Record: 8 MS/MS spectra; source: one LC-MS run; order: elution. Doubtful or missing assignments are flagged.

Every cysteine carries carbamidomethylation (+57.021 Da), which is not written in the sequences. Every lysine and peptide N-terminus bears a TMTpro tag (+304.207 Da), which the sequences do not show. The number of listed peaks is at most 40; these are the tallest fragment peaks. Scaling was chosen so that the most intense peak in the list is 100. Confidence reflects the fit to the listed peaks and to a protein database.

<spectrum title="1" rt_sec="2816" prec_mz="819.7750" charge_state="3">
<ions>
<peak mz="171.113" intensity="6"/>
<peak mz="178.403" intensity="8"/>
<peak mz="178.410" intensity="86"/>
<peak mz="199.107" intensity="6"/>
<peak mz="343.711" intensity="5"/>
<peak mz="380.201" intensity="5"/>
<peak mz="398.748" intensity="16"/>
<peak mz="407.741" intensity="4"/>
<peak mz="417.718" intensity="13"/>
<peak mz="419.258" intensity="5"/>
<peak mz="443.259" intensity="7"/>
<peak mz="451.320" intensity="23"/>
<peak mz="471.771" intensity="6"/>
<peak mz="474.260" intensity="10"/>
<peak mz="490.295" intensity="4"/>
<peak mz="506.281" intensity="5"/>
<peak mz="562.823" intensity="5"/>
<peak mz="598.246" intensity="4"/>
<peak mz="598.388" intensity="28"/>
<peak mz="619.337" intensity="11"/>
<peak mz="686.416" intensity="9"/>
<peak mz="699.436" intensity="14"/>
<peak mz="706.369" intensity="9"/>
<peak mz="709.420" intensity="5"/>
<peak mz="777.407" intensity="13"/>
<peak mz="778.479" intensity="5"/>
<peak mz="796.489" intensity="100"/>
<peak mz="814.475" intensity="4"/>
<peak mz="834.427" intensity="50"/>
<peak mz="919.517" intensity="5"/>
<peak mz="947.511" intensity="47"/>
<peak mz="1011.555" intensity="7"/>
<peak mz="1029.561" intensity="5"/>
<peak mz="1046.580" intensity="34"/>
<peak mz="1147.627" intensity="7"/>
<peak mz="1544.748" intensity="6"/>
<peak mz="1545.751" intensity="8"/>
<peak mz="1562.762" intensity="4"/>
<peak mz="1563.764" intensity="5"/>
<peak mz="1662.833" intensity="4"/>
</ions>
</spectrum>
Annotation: 451.320 [y1 +K] | 598.388 [y2 +F] | 699.436 [y3 +T] | 796.489 [y4 +P] | 398.748 [y4²⁺] | 490.295 [b2 +GQ] | 619.337 [b3 +E] | 706.369 [b4 +S] | 777.407 [b5 +A] | 834.427 [b6 +G] | 947.511 [b7 +I] | 1046.580 [b8 +V] | 1147.627 [b9 +T] | 1562.762 [b14] | 778.479 [y4-H2O] | 1029.561 [b8-NH3] | 1544.748 [b14-H2O] | 919.517 [a7] | 171.113 [internal-GI] | 199.107 [internal-PT] | 1545.751 [b14-H2O iso1] | 1563.764 [b14 iso1]
Best match: GQESAGIVTSD(-h2o)GSSVPTFK
Confidence: doubtful
Alternatives: GQESAGIVTS(-h2o)DGSSVPTFK [doubtful]; GQESAGIVTSDGS(-h2o)SVPTFK [doubtful]; GQESAGIVTSDGSS(-h2o)VPTFK [doubtful]

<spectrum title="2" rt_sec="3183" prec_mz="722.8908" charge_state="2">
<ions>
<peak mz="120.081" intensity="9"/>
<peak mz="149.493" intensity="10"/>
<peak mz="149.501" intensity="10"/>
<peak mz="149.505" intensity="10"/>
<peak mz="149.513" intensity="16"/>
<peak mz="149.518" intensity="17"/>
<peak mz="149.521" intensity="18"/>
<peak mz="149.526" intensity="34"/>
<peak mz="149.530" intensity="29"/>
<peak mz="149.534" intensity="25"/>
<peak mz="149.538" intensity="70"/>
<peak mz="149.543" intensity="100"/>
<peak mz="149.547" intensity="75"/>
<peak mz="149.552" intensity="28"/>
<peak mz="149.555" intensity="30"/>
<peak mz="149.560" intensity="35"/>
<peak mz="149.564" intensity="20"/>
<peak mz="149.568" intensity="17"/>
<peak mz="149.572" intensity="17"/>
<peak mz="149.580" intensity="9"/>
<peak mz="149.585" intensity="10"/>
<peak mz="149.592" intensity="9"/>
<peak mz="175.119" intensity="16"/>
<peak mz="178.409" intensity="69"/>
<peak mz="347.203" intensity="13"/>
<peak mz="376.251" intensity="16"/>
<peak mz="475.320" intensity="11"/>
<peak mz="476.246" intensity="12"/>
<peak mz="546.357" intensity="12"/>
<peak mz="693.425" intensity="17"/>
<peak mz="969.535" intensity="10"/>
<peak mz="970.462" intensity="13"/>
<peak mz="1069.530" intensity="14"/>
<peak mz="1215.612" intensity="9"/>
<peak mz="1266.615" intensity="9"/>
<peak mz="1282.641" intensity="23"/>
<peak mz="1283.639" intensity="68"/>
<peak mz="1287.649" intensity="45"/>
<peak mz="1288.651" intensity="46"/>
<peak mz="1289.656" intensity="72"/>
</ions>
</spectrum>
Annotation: 175.119 [y1 +R] | 347.203 [y3 +TA] | 476.246 [y4 +E] | 970.462 [y8] | 1069.530 [y9 +V] | 376.251 [b1 +A] | 475.320 [b2 +V] | 546.357 [b3 +A] | 693.425 [b4 +F] | 969.535 [b6 +FE] | 120.081 [immonium F]
Best match: AVAFFEETAR
Confidence: fairly confident

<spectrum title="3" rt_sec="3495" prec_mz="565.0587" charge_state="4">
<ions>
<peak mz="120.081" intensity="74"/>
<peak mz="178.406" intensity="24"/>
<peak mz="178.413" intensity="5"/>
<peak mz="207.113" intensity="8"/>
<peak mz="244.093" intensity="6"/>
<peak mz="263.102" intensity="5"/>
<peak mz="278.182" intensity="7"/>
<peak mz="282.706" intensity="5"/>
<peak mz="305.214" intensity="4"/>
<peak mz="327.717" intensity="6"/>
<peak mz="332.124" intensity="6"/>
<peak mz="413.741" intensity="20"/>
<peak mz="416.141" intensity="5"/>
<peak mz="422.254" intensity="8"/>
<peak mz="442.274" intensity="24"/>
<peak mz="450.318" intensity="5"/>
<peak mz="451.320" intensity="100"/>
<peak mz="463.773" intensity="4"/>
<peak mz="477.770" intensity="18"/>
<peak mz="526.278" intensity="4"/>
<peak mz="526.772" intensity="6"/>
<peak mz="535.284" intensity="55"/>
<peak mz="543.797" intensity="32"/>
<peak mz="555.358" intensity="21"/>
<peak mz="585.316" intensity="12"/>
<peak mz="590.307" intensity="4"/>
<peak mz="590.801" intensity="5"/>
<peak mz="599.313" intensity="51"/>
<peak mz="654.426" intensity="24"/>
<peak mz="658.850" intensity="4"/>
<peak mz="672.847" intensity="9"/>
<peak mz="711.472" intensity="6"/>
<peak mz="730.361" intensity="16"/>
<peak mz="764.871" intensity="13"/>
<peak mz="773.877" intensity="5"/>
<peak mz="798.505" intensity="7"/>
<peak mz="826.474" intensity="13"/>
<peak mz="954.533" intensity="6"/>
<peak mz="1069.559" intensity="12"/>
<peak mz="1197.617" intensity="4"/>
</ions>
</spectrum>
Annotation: 451.320 [y1 +K] | 282.706 [y2²⁺ +L] | 711.472 [y3 +F] | 798.505 [y4 +S] | 442.274 [b1 +H] | 555.358 [b2 +L] | 278.182 [b2²⁺] | 654.426 [b3 +V] | 327.717 [b3²⁺] | 826.474 [b5 +GD] | 413.741 [b5²⁺] | 954.533 [b6 +Q] | 477.770 [b6²⁺] | 1069.559 [b7 +D] | 535.284 [b7²⁺] | 1197.617 [b8 +Q] | 599.313 [b8²⁺] | 672.847 [b9²⁺ +F] | 730.361 [b10²⁺ +D] | 773.877 [b11²⁺ +S] | 526.278 [b7-H2O²⁺] | 526.772 [b7-NH3²⁺] | 590.307 [b8-H2O²⁺] | 590.801 [b8-NH3²⁺] | 764.871 [b11-H2O²⁺] | 244.093 [internal-DQ] | 263.102 [internal-FD] | 416.141 [internal-GDQD] | 120.081 [immonium F] | 305.214 [whole tag]
Best match: HLVGDQDQFDSFLK
Confidence: confident

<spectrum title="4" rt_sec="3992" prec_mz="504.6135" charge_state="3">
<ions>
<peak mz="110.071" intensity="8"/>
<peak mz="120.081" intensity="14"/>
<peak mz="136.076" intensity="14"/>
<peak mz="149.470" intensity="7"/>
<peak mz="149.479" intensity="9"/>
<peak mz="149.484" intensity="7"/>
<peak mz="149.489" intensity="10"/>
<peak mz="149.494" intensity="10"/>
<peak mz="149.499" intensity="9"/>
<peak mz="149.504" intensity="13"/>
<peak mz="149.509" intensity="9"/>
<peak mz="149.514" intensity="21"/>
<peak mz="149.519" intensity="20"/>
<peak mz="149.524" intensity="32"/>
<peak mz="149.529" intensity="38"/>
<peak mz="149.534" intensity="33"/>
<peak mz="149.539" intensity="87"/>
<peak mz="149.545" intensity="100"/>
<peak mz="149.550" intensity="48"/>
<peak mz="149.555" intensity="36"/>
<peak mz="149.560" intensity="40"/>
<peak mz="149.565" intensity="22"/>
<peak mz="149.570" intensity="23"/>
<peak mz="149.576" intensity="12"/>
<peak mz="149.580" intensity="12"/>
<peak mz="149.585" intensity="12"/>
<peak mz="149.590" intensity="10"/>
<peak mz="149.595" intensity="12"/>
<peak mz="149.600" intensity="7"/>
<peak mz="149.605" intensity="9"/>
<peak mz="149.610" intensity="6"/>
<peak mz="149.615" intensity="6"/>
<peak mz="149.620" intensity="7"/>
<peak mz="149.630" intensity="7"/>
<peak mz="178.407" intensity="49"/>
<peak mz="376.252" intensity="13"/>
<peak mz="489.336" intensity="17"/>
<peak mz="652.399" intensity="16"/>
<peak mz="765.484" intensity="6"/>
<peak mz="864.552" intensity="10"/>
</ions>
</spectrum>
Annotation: 376.252 [b1 +A] | 489.336 [b2 +L] | 652.399 [b3 +Y] | 765.484 [b4 +I] | 864.552 [b5 +V] | 110.071 [immonium H] | 120.081 [immonium F] | 136.076 [immonium Y]
Best match: ALYIVHPTM(ox)F
Confidence: tentative

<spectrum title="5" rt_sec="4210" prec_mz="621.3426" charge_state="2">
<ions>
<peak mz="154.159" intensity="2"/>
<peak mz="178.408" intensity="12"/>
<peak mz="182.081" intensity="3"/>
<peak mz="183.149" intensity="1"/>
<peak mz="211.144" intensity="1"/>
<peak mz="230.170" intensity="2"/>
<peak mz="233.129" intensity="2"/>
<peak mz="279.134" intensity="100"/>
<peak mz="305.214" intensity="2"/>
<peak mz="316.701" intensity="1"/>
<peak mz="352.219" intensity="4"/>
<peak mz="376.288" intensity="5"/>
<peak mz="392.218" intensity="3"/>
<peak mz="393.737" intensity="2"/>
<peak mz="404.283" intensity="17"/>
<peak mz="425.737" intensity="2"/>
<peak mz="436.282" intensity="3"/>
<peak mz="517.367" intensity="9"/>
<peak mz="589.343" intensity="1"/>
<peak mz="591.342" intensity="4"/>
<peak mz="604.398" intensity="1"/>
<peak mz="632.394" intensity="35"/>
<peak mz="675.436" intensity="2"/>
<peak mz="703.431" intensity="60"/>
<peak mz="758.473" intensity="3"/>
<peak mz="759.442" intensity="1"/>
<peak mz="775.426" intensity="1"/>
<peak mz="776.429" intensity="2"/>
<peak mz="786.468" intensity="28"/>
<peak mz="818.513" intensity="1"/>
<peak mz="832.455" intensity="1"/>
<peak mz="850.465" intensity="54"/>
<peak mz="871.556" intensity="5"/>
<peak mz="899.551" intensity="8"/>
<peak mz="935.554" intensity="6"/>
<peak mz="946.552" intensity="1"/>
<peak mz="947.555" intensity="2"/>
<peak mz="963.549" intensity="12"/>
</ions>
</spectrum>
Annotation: 182.081 [y1 +Y] | 279.134 [y2 +P] | 392.218 [y3 +L] | 404.283 [b1 +V] | 517.367 [b2 +L] | 632.394 [b3 +D] | 703.431 [b4 +A] | 850.465 [b5 +M(ox)] | 963.549 [b6 +L] | 786.468 [b5-CH4SO] | 832.455 [b5-H2O] | 899.551 [b6-CH4SO] | 376.288 [a1] | 604.398 [a3] | 675.436 [a4] | 935.554 [a6] | 589.343 [prec-CH4SO²⁺] | 183.149 [internal-LP-CO] | 211.144 [internal-LP] | 305.214 [whole tag]
Best match: VLDAM(ox)LPY
Confidence: confident

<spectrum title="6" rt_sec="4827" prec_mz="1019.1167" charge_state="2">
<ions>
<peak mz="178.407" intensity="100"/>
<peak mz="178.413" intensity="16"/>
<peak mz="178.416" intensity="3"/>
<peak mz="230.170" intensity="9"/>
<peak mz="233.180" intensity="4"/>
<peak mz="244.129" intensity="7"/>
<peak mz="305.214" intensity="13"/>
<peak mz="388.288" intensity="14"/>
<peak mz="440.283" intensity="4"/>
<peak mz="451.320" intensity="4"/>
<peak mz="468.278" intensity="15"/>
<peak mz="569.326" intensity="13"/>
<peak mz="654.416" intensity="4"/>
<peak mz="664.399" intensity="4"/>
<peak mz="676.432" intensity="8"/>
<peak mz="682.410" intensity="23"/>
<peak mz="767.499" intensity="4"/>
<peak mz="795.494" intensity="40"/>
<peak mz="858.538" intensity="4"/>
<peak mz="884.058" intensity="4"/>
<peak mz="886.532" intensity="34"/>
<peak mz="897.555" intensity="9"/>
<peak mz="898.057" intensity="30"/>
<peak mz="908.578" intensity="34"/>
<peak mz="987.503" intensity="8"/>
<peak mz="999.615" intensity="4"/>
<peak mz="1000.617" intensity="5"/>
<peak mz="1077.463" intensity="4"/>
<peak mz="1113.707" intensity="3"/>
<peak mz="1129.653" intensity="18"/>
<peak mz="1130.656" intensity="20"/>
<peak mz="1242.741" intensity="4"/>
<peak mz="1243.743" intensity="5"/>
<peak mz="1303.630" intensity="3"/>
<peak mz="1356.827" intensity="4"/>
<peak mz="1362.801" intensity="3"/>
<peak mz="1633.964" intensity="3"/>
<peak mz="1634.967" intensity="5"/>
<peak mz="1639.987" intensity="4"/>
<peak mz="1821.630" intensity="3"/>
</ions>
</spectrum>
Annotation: 244.129 [y2 +PQ] | 676.432 [y3 +K] | 1129.653 [y7] | 1242.741 [y8 +I] | 468.278 [b1 +Y] | 569.326 [b2 +T] | 682.410 [b3 +I] | 795.494 [b4 +I] | 908.578 [b5 +I] | 897.555 [b10²⁺] | 886.532 [y5-NH3] | 664.399 [b3-H2O] | 440.283 [a1] | 654.416 [a3] | 767.499 [a4] | 305.214 [whole tag] | 1130.656 [y7 iso1] | 1243.743 [y8 iso1]
Best match: YTIIIPENLKPQ
Confidence: confident

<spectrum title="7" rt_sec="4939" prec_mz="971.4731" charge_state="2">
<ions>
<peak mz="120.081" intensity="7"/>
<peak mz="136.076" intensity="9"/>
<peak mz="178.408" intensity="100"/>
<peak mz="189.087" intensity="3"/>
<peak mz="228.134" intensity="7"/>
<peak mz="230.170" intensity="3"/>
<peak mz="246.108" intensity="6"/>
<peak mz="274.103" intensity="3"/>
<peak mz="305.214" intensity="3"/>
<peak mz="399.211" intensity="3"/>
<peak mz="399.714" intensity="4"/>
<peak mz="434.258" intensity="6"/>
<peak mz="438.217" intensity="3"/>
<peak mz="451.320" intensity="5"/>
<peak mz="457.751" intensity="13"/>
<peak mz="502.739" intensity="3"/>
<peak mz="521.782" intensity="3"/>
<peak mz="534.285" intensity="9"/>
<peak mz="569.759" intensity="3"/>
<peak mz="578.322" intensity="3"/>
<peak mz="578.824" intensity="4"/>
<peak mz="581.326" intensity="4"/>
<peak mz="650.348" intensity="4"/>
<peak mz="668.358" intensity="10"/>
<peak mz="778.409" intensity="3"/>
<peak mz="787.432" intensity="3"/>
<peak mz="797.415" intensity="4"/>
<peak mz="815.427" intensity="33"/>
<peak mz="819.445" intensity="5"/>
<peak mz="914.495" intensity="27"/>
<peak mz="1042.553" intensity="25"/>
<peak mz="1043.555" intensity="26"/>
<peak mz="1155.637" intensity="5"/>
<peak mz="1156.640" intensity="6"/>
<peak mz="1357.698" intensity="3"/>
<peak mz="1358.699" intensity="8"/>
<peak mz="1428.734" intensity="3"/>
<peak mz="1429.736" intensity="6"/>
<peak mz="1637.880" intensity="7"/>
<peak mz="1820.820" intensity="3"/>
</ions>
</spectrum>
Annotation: 434.258 [b1 +E] | 581.326 [b2 +F] | 668.358 [b3 +S] | 815.427 [b4 +F] | 914.495 [b5 +V] | 1042.553 [b6 +Q] | 1155.637 [b7 +L] | 1357.698 [b9 +SD] | 1428.734 [b10 +A] | 246.108 [y3-H2O] | 650.348 [b3-H2O] | 797.415 [b4-H2O] | 787.432 [a4] | 274.103 [internal-SDA] | 120.081 [immonium F] | 136.076 [immonium Y] | 305.214 [whole tag] | 1043.555 [b6 iso1] | 1156.640 [b7 iso1] | 1429.736 [b10 iso1]
Best match: EFSFVQLSDAYSTGS
Confidence: confident

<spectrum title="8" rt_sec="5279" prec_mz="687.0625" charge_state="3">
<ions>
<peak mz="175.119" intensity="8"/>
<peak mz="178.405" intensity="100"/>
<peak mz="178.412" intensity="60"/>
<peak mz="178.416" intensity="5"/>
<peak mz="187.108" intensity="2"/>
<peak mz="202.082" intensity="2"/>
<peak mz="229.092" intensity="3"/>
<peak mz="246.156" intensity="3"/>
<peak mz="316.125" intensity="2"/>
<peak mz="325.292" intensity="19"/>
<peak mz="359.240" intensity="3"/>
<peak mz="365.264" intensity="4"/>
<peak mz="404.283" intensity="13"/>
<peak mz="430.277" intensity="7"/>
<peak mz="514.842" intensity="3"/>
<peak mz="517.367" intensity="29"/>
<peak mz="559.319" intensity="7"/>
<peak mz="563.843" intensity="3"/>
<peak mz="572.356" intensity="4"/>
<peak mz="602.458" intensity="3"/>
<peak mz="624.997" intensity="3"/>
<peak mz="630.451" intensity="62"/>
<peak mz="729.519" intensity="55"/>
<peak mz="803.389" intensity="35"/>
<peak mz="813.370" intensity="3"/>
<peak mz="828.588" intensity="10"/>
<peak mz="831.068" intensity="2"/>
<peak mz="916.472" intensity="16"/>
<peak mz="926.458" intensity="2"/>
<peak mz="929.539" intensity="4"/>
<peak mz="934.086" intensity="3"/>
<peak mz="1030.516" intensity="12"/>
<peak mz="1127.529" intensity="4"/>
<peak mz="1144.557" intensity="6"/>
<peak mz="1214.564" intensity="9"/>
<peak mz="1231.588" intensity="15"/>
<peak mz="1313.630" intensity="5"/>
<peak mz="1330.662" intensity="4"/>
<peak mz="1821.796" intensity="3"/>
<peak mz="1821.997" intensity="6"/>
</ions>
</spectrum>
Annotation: 175.119 [y1 +R] | 246.156 [y2 +A] | 359.240 [y3 +L] | 430.277 [y4 +A] | 559.319 [y5 +E] | 803.389 [y7 +DE] | 916.472 [y8 +I] | 1030.516 [y9 +N] | 1144.557 [y10 +N] | 1231.588 [y11 +S] | 1330.662 [y12 +V] | 404.283 [b1 +V] | 517.367 [b2 +L] | 630.451 [b3 +I] | 729.519 [b4 +V] | 828.588 [b5 +V] | 1127.529 [y10-NH3] | 1214.564 [y11-NH3] | 1313.630 [y12-NH3] | 602.458 [a3] | 187.108 [internal-VS] | 202.082 [internal-SN] | 229.092 [internal-NN] | 316.125 [internal-SNN]
Best match: VLIVVSNNIDEEALAR
Confidence: confident

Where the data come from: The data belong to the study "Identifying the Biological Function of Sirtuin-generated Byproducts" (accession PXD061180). In terms of species, the sample is from Homo sapiens. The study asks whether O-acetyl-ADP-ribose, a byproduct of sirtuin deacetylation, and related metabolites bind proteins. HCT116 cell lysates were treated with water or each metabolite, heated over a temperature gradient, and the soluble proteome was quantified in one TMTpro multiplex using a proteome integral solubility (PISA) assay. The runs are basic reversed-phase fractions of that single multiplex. Sample details: strain: HCT116; material: cell lysate; extract: soluble fraction after 48-58 °C heat gradient; multiplexed treatments: water control, O-acetyl-ADP-ribose, ADP-ribose, nicotinamide, NAD, AMP (1 mM each). Proteins were subjected to digestion with trypsin. Acquisition: HCD on Orbitrap Fusion Lumos.